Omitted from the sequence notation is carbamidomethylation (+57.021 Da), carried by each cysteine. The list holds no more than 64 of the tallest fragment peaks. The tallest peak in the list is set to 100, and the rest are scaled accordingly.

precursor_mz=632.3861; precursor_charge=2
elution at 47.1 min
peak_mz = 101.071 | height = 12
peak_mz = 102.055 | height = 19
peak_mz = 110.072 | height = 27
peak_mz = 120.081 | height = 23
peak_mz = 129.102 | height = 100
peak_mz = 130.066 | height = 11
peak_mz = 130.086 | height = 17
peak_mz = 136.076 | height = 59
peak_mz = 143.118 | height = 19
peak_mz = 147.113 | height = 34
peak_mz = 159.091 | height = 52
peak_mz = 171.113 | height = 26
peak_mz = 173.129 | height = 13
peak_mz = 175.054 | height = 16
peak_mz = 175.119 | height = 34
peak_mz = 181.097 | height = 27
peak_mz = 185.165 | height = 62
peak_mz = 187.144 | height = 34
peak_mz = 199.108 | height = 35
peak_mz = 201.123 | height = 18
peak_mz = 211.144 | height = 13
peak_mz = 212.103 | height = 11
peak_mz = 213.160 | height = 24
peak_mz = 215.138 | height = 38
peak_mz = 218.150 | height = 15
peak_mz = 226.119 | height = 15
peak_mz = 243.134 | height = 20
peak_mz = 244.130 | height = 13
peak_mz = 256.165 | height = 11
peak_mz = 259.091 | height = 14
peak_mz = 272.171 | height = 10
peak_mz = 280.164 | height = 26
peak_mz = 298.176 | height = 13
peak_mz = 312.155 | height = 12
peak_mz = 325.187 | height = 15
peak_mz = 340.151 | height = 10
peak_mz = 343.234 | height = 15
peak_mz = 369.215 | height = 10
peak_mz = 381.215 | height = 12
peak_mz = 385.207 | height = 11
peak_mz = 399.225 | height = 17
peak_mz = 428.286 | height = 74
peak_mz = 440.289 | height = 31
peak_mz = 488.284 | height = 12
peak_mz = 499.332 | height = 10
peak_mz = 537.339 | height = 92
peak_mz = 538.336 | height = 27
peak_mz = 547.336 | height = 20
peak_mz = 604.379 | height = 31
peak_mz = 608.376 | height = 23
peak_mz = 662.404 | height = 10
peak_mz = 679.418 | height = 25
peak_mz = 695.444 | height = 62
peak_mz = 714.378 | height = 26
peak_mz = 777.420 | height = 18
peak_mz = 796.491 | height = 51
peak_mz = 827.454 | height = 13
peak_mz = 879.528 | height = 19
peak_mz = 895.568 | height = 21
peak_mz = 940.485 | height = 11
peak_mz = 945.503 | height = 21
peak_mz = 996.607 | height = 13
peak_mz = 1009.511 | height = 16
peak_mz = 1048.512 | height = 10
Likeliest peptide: VAPTVTPAVPLAK [near certain, 99%]
PTMs: none
Molecular formula: C59H102N14O16
Calculated mass: 1262.7598 Da
Mass error: -1.7 ppm
Protein match: Obscurin (Obscn, A2AAJ9)
Location: 6054-6066
Measured neutral mass: 1262.758 Da
Order not fixed by the main ion series: V1-A2, P7-V9, P10-L11
Peaks accounted for:
129.102	y1-H2O+
130.086	y1-NH3+
143.118	a2+
147.113	y1+
171.113	b2+
201.123	y2-NH3+
218.150	y2+
280.164	int PTV-H2O
298.176	int PTV
369.215	b4+
399.225	int PTVT
428.286	y4+
538.336	y11-H2O++
547.336	y11++
695.444	y7+
796.491	y8+
895.568	y9+
996.607	y10+

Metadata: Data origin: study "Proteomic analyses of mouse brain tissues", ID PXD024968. Organism of origin: Mus musculus. The study examines brain proteome changes in a creatine transporter (Slc6a8) knockout mouse model of creatine transporter deficiency and the effect of intranasal dodecyl creatine ester treatment. Label-free proteomics was done on cortex, hippocampus, cerebellum, brain stem and muscle from wild-type, vehicle-treated knockout and treated knockout mice (8 per group). This run set holds vehicle-treated knockout and wild-type mice. Proteins were subjected to digestion with trypsin. Precursors were fragmented using HCD; instrument: Q Exactive HF.